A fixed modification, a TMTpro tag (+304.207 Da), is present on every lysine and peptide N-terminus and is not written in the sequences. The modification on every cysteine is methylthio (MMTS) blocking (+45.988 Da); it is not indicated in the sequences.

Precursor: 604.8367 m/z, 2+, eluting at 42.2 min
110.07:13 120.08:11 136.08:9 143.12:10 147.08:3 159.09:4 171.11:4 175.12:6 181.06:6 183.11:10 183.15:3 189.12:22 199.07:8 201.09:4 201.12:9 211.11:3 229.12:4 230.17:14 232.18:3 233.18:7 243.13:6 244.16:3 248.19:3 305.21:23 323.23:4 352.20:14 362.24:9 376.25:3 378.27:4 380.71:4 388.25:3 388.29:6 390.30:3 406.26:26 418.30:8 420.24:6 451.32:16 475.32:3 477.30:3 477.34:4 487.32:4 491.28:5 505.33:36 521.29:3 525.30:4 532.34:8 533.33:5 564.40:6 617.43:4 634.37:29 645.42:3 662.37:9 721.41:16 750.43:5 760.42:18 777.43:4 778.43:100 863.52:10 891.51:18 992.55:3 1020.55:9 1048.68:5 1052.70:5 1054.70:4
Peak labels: 189.12 is y2; 406.26 is b1; 505.33 is b2; 634.37 is b3; 721.41 is b4; 778.43 is b5; 891.51 is b6; 1020.55 is b7; 171.11 is y2-H2O; 487.32 is b2-H2O; 760.42 is b5-H2O; 378.27 is a1; 477.34 is a2; 750.43 is a5; 863.52 is a6; 201.12 is internal VE-CO; 211.11 is internal VE-H2O; 229.12 is internal VE; 243.13 is internal LE; 305.21 is whole tag
Interpretation: TVESGLEVA (confidence 99%)
Modified residues: only the fixed ones | Monoisotopic mass: 1207.6621 Da | Mass error: -2.7 ppm | Matched intensity: 57% | Bond coverage: 7 of 8 | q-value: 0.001 | From protein: Host cell factor 1 (HCFC1, P51610) | Protein positions: 1386-1394 | Observed mass: 1207.659 Da | Termini: one end was not made by the enzyme | Residues whose order the peaks leave open: V8-A9

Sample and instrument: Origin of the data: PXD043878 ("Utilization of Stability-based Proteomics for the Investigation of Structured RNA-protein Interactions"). The sample derives from Homo sapiens. Digested with trypsin. How were the spectra acquired? On Orbitrap Exploris 480, using HCD.